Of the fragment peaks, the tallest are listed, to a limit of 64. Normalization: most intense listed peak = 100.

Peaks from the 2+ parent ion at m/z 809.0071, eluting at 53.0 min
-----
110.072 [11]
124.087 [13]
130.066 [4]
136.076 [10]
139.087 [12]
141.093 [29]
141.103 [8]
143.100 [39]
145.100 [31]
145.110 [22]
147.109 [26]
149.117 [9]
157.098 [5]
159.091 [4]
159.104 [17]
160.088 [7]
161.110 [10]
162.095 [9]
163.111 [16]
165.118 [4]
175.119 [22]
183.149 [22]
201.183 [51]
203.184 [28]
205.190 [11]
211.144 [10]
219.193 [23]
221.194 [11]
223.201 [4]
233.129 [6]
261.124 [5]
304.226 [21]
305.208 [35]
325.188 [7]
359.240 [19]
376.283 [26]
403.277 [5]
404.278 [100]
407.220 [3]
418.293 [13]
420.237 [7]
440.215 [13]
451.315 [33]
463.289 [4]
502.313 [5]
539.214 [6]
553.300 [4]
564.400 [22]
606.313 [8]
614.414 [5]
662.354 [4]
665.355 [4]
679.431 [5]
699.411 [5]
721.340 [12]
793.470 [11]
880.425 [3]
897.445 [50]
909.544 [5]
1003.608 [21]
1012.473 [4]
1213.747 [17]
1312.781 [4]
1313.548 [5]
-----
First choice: [+304.2054]-VPLPINDLK[+304.2054]
Assignment confidence: 99%
Calculated monoisotopic mass: 1616.0123 Da | Explained intensity: 28% | Backbone bonds with an ion: 6 of 8 | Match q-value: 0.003 | Source protein: Epsilon-sarcoglycan (SGCE, O43556) | Location: 211-219 | Order not shown by the fragments: P2-L3, P4-I5
Ion assignments: 451.315 y1+ +K[+304.2054]; 564.400 y2+ +L; 679.431 y3+ +D; 793.470 y4+ +N; 1003.608 y6+ +PI; 502.313 y6++; 1213.747 y8+ +PL; 404.278 b1+ +[+304.2054]-V; 614.414 b3+ +PL; 376.283 a1+; 325.188 internal PIN; 440.215 internal PIND; 553.300 internal PINDL
Another precursor seems to contribute: [+304.2054]-WDDPYYDIAR, 2+, precursor 809.39. Ions: 175.119 y1+; 359.240 y3+; 606.313 b2+; 721.340 b3+; 897.445 y7+; 1012.473 y8+

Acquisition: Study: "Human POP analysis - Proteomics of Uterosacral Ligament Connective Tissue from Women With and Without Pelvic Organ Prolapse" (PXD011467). The sample was obtained from Homo sapiens. Recorded for this sample: material: uterosacral ligament connective tissue. Protein digestion was performed with trypsin. Run on Q Exactive.